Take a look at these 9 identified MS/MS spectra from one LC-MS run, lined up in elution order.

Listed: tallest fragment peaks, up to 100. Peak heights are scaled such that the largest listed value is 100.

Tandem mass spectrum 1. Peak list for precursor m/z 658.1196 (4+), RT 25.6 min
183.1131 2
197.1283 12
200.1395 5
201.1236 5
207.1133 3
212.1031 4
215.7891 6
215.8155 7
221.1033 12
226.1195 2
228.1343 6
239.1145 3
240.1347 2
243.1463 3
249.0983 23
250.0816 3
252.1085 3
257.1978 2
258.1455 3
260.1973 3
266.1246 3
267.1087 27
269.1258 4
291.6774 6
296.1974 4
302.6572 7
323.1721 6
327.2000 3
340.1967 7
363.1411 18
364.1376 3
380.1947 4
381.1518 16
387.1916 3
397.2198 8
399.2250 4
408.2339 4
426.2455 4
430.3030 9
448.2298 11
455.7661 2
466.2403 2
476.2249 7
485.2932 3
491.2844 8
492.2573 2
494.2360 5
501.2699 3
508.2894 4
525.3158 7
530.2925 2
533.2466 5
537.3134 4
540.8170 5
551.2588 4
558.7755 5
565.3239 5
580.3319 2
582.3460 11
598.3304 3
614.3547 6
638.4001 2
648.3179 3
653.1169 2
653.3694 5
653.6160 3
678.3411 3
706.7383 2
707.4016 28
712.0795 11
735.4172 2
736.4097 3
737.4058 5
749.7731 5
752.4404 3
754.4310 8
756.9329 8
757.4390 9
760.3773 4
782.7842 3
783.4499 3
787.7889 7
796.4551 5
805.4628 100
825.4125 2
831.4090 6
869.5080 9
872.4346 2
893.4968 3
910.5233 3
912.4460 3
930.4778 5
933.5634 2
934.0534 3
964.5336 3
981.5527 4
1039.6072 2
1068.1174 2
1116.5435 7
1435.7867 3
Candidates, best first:
1) EHNIGPNKKPVVSFVAGVTAPPGRR via the M+2 peak, high
Peak labels: 805.46 y16 2+; 707.40 y14 2+; 267.11 b2; 249.10 b2-H2O; 363.14 b3-H2O; 381.15 b3; 197.13 internal PV; 582.35 y5; 712.08 y21 3+; 757.44 y15 2+ isotope; 869.51 y17 2+; 491.28 y10 2+; 754.43 y7; 756.93 y15 2+; 397.22 internal GPNK; 787.79 y23 3+; 340.20 internal PNK; 476.22 b4-H2O; 614.35 y12 2+; 323.17 internal APPG; 291.68 y5 2+; 228.13 internal NI; 653.37 precursor-NH3 4+; 494.24 b4; 201.12 internal VT; 749.77 y22 3+; 533.25 b5-H2O; 796.46 y16-H2O 2+; 565.32 y5-NH3; 200.14 internal NI-CO; 737.41 y7-NH3; 540.82 y11 2+; 408.23 internal PPGR; 296.20 internal PVV; 537.31 y16 3+; 981.55 y10; 551.26 b5; 269.13 internal GPN; 212.10 internal PN; 243.15 y4 2+; 239.11 a2; 964.53 y10-NH3; 653.62 precursor-NH3 4+ isotope; 910.52 y9; 485.29 y4; 252.11 internal HN; 327.20 y6 2+; 648.32 b6; 893.50 y9-NH3; 258.15 internal GVT; 653.12 precursor-H2O 4+; 872.43 b8-H2O; 466.24 a4; 257.20 internal KK; 455.77 y9 2+; 933.56 y18 2+; 240.13 internal GVT-H2O; 183.11 internal VT-H2O

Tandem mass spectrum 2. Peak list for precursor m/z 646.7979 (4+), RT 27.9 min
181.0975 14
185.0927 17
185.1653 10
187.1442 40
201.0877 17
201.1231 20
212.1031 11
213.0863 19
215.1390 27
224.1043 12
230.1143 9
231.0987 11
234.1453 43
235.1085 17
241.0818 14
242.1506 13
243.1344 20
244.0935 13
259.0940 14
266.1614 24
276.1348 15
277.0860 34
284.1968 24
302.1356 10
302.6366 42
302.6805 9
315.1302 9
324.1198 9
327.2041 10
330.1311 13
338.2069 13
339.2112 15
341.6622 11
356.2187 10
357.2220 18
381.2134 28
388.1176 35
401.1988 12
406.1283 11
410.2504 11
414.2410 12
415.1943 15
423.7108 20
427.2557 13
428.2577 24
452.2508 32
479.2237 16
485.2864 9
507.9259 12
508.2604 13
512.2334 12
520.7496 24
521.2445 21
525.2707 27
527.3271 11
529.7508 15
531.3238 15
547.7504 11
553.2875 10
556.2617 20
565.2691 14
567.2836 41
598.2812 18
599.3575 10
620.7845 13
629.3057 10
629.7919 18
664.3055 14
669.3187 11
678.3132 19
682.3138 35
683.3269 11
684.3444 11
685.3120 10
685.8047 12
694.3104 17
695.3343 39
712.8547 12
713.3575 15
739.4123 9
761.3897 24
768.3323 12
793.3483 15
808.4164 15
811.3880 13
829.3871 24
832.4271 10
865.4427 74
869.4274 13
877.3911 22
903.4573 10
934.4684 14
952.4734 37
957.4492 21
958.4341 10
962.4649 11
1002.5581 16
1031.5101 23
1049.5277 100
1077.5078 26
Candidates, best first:
1) HKTEADFQTAEEM(+15.99)PSGLQDAFSK via the M+1 peak, high
Peak labels: 1049.53 y10; 865.44 y8; 234.15 y2; 567.28 b5; 695.33 y6; 952.47 y9; 682.31 b6; 388.12 internal EEM(+15.99)-H2O; 277.09 internal EM(+15.99); 452.25 y4; 381.21 y3; 525.27 y10 2+; 520.75 b9-H2O 2+; 266.16 b2; 829.39 b7; 1031.51 y10-H2O; 957.45 b8; 521.24 b9-NH3 2+; 556.26 b10-H2O 2+; 213.09 internal TE-H2O; 678.31 y6-NH3; 598.28 internal PSGLQD; 629.79 b11 2+; 694.31 b12 2+; 185.09 internal PS; 235.11 internal FS; 201.09 internal EA; 479.22 b8 2+; 415.19 b7 2+; 808.42 y7; 529.75 b9 2+; 276.13 internal FQ; 339.21 a3; 664.31 b6-H2O; 934.47 y9-H2O; 241.08 internal EE-H2O; 565.27 b10 2+; 259.09 internal EE; 620.78 b11-H2O 2+; 242.15 internal LQ; 330.13 internal AEE; 811.39 b7-H2O; 244.09 internal QD; 685.80 b12-NH3 2+; 406.13 internal EEM(+15.99); 341.66 b6 2+; 231.10 internal TE; 212.10 internal QT-H2O; 302.14 internal TEA; 685.31 b12-H2O 2+; 230.11 internal QT; 315.13 internal QDA

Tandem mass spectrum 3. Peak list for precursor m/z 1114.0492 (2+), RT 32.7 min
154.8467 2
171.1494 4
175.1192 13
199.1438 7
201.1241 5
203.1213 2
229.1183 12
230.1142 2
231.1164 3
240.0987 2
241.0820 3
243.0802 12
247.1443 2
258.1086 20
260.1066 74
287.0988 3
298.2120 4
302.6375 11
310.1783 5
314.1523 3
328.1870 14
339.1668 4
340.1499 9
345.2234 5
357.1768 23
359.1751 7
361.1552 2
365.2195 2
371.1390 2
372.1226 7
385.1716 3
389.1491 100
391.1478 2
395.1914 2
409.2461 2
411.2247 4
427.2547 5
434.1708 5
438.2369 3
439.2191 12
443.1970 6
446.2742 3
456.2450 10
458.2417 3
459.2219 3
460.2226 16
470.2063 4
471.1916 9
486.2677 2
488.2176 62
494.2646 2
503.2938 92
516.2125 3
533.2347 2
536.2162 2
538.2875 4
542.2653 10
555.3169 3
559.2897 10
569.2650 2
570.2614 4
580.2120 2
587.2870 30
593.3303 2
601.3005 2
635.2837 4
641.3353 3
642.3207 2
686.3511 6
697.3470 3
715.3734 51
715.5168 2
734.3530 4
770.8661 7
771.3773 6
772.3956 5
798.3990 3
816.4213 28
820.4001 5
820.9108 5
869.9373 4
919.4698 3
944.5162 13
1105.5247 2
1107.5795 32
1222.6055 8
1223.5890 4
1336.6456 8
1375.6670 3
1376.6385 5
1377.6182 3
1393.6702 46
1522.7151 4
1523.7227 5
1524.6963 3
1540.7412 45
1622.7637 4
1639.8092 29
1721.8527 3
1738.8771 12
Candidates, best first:
1) MQEVVVFGNDYKTPDGTGIR via the M+1 peak, high
Peak labels: 389.15 b3; 503.29 y5; 260.11 b2; 488.22 b4; 715.37 y7; 1393.67 y13; 1540.74 y14; 1107.58 y10; 587.29 b5; 1639.81 y15; 816.42 y8; 357.18 internal QEV; 258.11 internal QE; 460.22 a4; 328.19 internal EVV; 944.52 y9; 175.12 y1; 1738.88 y16; 243.08 b2-NH3; 229.12 internal EV; 456.25 internal QEVV; 559.29 a5; 471.19 b4-NH3; 1336.65 y12; 1222.61 y11; 372.12 b3-NH3; 199.14 internal VV; 770.87 y14 2+; 686.35 b6; 345.22 y3; 1523.72 y14-NH3; 1376.64 y13-NH3; 201.12 internal EV-CO; 310.18 internal EVV-H2O; 427.25 internal EVVV; 820.40 y15 2+; 869.94 y16 2+; 470.21 b4-H2O; 570.26 b5-NH3; 171.15 internal VV-CO; 339.17 internal QEV-H2O; 298.21 internal VVV; 287.10 internal GND; 446.27 y4; 919.47 y17 2+; 1375.67 y13-H2O; 1721.85 y16-NH3; 371.14 b3-H2O; 230.11 internal QE-CO; 486.27 y5-NH3; 361.16 a3; 247.14 internal VF; 240.10 internal QE-H2O

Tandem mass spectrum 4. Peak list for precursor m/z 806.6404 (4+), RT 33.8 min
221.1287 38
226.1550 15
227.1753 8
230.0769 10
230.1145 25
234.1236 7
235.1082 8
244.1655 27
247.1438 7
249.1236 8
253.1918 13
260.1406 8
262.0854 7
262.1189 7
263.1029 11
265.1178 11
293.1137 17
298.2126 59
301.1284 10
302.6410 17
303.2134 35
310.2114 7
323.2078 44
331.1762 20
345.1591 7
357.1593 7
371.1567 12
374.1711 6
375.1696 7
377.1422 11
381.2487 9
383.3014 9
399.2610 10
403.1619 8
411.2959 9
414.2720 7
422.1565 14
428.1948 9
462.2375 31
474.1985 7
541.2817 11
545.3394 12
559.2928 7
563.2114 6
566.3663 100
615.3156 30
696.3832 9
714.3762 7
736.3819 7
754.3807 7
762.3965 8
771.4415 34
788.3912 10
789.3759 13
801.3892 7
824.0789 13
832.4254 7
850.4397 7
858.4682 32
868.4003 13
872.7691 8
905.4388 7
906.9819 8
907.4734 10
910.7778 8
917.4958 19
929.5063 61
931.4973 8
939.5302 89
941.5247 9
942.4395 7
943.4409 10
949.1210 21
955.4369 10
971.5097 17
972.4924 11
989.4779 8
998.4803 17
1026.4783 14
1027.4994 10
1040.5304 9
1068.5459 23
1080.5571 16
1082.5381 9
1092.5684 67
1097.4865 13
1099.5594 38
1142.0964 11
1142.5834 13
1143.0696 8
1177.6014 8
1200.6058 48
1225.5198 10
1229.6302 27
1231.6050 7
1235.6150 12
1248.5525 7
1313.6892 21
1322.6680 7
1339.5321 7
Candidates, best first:
1) AGTFDNFDAFGHELVENKHYASPEIEKR via the M+2 peak, high
Peak labels: 1092.57 y9; 929.51 y8; 303.21 y2; 771.44 y6; 858.47 y7; 615.32 y10 2+; 1229.63 y10; 230.11 b3; 1068.55 y18 2+; 949.12 y24 3+; 971.51 y16 2+; 545.34 y4; 1142.10 y19 2+; 910.78 y23 3+; 906.98 y15 2+; 1177.60 y20 2+; 872.77 y22 3+; 474.20 b5-H2O; 736.38 y12 2+; 850.44 y14 2+

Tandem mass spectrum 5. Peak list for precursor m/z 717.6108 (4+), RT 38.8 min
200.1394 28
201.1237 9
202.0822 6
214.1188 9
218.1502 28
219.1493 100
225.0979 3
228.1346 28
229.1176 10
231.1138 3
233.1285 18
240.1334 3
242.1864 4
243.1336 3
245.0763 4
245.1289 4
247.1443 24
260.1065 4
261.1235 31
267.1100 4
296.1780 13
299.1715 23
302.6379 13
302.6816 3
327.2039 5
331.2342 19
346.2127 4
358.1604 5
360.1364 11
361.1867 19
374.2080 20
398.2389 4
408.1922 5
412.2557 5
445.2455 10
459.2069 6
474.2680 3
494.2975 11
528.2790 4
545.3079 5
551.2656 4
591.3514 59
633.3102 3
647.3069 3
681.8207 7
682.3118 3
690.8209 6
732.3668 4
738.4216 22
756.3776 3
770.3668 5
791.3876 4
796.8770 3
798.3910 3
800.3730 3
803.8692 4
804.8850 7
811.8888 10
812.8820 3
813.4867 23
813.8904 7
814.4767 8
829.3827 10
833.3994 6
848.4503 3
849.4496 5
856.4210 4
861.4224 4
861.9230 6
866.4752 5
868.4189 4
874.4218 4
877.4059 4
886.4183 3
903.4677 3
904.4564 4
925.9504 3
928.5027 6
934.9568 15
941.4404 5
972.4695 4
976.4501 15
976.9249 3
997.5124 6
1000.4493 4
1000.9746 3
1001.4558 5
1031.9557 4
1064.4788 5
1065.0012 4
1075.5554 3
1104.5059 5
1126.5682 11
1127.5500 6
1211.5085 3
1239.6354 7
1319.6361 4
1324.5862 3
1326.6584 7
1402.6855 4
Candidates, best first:
1) FVNLALKQDEDEHSIEMQFPYIAK via the M+2 peak, high
Peak labels: 219.15 a2; 591.35 y5; 261.12 internal PY; 200.14 y2-H2O; 218.15 y2; 228.13 internal NL; 247.14 b2; 299.17 internal NLA; 738.42 y6; 374.21 internal PYI; 331.23 y3; 361.19 b3; 233.13 internal PY-CO; 934.96 b16 2+; 976.45 y16 2+; 296.18 y5 2+; 494.30 y4; 1126.57 y9; 445.25 internal PYIA; 214.12 internal VN; 201.12 y2-NH3; 804.89 b14-H2O 2+; 1326.66 y11; 1239.64 y10; 813.89 b14 2+; 997.51 y8; 861.92 b15-NH3 2+; 1104.51 y18 2+; 770.37 b13 2+; 408.19 internal FPY; 412.26 internal NLAL; 866.48 y7; 545.31 b5; 849.45 y7-NH3; 327.20 internal VNL; 267.11 internal EH; 1031.96 y17-NH3 2+; 242.19 internal LK; 861.42 b15-H2O 2+; 528.28 b5-NH3; 398.24 internal VNLA; 260.11 internal MQ; 732.37 y12 2+; 245.08 internal DE; 791.39 b20 3+; 245.13 internal FP; 1402.69 b12; 925.95 b16-H2O 2+; 474.27 b4; 243.13 internal IE; 225.10 internal HS; 796.88 y13 2+

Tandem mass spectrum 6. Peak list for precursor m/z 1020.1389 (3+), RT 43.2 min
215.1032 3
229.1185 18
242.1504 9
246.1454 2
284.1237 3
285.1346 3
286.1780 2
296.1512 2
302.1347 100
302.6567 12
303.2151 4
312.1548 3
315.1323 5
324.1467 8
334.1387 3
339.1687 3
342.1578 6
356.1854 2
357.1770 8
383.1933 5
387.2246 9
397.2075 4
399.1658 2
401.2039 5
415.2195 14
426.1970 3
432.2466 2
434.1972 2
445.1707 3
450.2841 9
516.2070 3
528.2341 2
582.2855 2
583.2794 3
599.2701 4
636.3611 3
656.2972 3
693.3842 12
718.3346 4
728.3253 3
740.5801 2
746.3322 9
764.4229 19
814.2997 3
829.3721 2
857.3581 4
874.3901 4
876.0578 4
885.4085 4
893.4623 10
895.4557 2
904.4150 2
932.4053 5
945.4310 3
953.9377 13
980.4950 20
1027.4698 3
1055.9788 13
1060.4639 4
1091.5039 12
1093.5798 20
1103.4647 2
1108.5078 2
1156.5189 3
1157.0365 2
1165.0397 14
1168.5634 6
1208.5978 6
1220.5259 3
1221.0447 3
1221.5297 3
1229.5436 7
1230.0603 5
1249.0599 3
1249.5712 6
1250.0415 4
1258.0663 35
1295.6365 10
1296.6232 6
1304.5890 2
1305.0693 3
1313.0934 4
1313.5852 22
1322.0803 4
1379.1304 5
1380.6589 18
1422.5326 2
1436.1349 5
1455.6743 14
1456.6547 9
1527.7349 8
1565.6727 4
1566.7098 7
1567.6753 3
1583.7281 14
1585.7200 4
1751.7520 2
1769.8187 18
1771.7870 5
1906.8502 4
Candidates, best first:
1) SVDLQGEFAGFHWQC(+57.02)SDLSEAGWFKR via the M+1 peak, high
Peak labels: 302.13 b3; 1258.07 y21 2+; 1313.59 y22-NH3 2+; 980.50 y8; 1093.58 y9; 764.42 y6; 229.12 internal DL; 1769.82 y14; 1455.67 y12; 1583.73 y13; 415.22 b4; 1165.04 y19 2+; 953.94 y15 2+; 1055.98 y17 2+; 1091.50 y18 2+; 693.38 y5; 893.46 y7; 1295.64 y11; 242.15 internal LQ; 387.22 a4; 1456.65 b13-H2O; 450.28 y3; 357.18 internal DLQ; 324.15 internal HW; 1229.54 y20 2+; 1566.71 y13-NH3; 342.16 internal GFH; 1208.60 y10; 1249.57 y21-NH3 2+; 1436.13 y24 2+; 315.13 internal QGE; 401.20 internal LSEA; 885.41 y14 2+; 1313.09 y22-H2O 2+; 1906.85 y15; 1585.72 b14-NH3; 1322.08 y22 2+; 397.21 b4-H2O; 599.27 internal FHWQ; 303.22 y2; 1221.04 y20-NH3 2+; 945.43 y15-NH3 2+; 1027.47 y16 2+; 636.36 y4; 284.12 b3-H2O; 215.10 internal VD; 1156.52 y19-NH3 2+; 285.13 internal FH; 728.33 y12 2+; 583.28 b6-NH3; 334.14 internal GEF; 1249.06 y21-H2O 2+; 582.29 b6-H2O; 528.23 internal GFHW; 296.15 internal HW-CO

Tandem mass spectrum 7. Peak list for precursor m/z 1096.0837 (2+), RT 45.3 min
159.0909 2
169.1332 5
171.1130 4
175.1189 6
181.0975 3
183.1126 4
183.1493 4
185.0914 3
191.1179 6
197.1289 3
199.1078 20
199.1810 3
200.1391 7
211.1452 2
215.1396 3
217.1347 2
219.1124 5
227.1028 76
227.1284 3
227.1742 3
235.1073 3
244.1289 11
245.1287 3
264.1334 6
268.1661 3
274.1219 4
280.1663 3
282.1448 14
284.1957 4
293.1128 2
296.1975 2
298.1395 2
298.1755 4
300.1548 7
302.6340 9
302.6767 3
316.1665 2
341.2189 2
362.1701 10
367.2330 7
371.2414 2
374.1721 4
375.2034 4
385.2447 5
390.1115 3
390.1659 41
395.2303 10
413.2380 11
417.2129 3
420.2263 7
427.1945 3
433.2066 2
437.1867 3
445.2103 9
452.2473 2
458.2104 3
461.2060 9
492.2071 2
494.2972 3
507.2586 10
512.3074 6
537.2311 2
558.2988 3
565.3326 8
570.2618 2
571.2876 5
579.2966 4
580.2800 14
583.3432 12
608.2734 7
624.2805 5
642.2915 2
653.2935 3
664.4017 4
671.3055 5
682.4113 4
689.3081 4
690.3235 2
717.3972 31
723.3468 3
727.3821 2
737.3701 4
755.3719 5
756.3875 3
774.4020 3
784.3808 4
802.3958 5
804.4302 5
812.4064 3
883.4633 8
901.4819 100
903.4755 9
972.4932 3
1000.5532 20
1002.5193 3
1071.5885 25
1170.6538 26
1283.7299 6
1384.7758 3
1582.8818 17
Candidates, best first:
1) AFPEYPTTIVAVPSPLSC(+57.02)LK via the M+1 peak, high
Peak labels: 901.48 y8; 390.17 internal PEY; 717.40 y6; 1170.65 y11; 1071.59 y10; 1000.55 y9; 1582.88 y15; 580.28 a5; 282.14 internal PSP; 583.34 internal PTTIVA; 413.24 internal PTTI; 507.26 y4; 362.17 internal YPT; 395.23 internal PSPL; 445.21 b4; 883.46 y8-H2O; 608.27 b5; 367.23 internal VAVP; 420.23 y3; 300.15 internal PTT; 512.31 internal PTTIV; 1283.73 y12; 264.13 internal PSP-H2O; 191.12 a2; 804.43 y7; 219.11 b2; 385.24 internal TIVA; 571.29 internal PLSC(+57.02)L; 298.18 internal SPL; 374.17 internal FPE; 284.20 internal IVA; 280.17 internal SPL-H2O; 458.21 internal PLSC(+57.02); 427.19 b4-H2O; 417.21 a4; 1384.78 y13; 268.17 internal AVP; 316.17 b3; 642.29 internal PSPLSC(+57.02); 537.23 internal FPEY

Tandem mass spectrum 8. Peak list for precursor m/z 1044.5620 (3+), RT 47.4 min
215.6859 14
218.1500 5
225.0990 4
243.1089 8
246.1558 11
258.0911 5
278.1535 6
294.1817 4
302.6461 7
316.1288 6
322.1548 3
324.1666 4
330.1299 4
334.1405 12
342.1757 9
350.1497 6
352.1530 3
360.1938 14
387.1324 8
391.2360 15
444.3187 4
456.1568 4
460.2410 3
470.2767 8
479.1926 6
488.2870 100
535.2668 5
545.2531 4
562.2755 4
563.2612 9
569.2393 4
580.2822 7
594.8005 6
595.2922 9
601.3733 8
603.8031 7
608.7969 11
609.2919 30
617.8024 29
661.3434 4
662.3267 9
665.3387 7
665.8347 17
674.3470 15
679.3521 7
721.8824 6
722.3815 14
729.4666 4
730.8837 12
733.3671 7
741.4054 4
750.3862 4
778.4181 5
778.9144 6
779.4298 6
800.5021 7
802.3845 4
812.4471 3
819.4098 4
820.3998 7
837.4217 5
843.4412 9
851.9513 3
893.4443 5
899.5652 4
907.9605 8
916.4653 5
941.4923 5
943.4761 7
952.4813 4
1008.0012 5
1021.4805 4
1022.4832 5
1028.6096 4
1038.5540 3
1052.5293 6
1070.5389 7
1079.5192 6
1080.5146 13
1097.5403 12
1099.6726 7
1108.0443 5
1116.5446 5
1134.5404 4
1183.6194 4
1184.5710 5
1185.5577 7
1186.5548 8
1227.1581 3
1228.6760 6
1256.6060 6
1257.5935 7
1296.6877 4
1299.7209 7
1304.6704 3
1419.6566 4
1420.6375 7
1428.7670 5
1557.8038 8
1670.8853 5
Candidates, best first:
1) QNVTHVASPYHILLEEAEAEVAKLPPFK via the M+1 peak, high
Peak labels: 488.29 y4; 609.29 b11-NH3 2+; 617.80 b11 2+; 665.83 b12-NH3 2+; 674.35 b12 2+; 391.24 y3; 722.38 b13-NH3 2+; 1080.51 b10-NH3; 1097.54 b10; 730.88 b13 2+; 608.80 b11-H2O 2+; 563.26 b5-NH3; 843.44 b15-NH3 2+; 342.18 b3; 662.33 b6-NH3; 601.37 y5; 243.11 b2; 470.28 y4-H2O; 907.96 b16-NH3 2+; 1557.80 y14; 1099.67 y10; 679.35 b6; 820.40 b8-NH3; 665.34 b12-H2O 2+; 943.48 b17-NH3 2+; 580.28 b5; 1299.72 y12; 733.37 b7-NH3; 800.50 y7; 778.91 b14-NH3 2+; 721.88 b13-H2O 2+; 1228.68 y11; 1079.52 b10-H2O; 837.42 b8; 1008.00 b18-NH3 2+; 916.47 b16 2+; 1670.89 y15; 778.42 b14-H2O 2+; 1428.77 y13; 1108.04 b20-NH3 2+; 1116.54 b20 2+; 1028.61 y9; 330.13 internal EEA; 729.47 y6; 661.34 b6-H2O; 819.41 b8-H2O; 750.39 b7; 294.18 y2; 562.28 b5-H2O; 899.57 y8; 225.10 b2-H2O; 324.17 b3-H2O; 851.95 b15 2+; 1038.55 precursor-NH3 3+

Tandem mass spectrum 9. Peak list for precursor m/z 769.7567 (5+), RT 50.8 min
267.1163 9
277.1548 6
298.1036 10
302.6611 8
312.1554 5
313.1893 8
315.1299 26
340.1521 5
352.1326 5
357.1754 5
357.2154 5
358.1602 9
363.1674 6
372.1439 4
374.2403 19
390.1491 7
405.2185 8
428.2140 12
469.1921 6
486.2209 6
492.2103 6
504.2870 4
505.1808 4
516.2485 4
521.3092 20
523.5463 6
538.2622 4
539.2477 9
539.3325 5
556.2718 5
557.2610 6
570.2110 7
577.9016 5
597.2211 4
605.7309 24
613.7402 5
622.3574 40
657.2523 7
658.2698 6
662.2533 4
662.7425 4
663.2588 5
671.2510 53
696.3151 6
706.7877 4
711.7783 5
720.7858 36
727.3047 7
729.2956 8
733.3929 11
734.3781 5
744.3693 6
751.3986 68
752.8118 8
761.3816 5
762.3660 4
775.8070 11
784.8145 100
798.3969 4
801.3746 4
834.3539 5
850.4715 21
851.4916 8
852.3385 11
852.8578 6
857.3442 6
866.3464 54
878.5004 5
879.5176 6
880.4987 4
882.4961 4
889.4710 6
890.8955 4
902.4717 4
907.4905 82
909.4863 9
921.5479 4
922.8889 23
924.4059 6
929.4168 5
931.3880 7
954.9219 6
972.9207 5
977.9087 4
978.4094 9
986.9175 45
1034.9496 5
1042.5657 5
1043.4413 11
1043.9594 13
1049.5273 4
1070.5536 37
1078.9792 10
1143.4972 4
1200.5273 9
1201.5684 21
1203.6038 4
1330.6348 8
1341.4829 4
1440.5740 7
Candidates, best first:
1) DHHDM(+15.99)SREDAMVQYLQIAQDLEMYGVETFNIK via the M+2 peak, high
Peak labels: 784.81 b13 2+; 907.49 y8; 751.40 y6; 866.35 b14 2+; 671.25 b11 2+; 986.92 b16 2+; 622.36 y5; 1070.55 y9; 720.79 b12 2+; 315.13 internal AQD; 605.73 b10 2+; 922.89 b15 2+; 850.47 y7; 521.31 y4; 374.24 y3; 428.21 internal IAQD; 733.39 y6-H2O; 775.81 b13-H2O 2+; 1078.98 b18 2+; 358.16 internal DLE; 1200.53 b20 2+; 978.41 b16-NH3 2+; 313.19 internal QIA; 1330.63 y11; 570.21 b9 2+; 1440.57 b12; 390.15 b3; 277.15 internal YL; 363.17 internal TFN; 486.22 internal QDLE; 857.34 b14-H2O 2+; 889.47 y8-H2O; 492.21 internal ETFN; 523.55 b13 3+; 577.90 b14 3+; 734.38 y6-NH3; 357.22 y3-NH3; 352.13 internal MYG; 357.18 internal QDL; 711.78 b12-H2O 2+; 340.15 internal DLE-H2O; 1034.95 b17-NH3 2+; 662.74 b11-NH3 2+; 505.18 b4; 372.14 b3-H2O; 504.29 y4-NH3; 977.91 b16-H2O 2+; 597.22 b10-NH3 2+

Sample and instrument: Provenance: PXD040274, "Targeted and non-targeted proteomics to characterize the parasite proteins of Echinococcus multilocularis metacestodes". Taxon: Echinococcus multilocularis. Cleaved with trypsin. The method of fragmentation was HCD.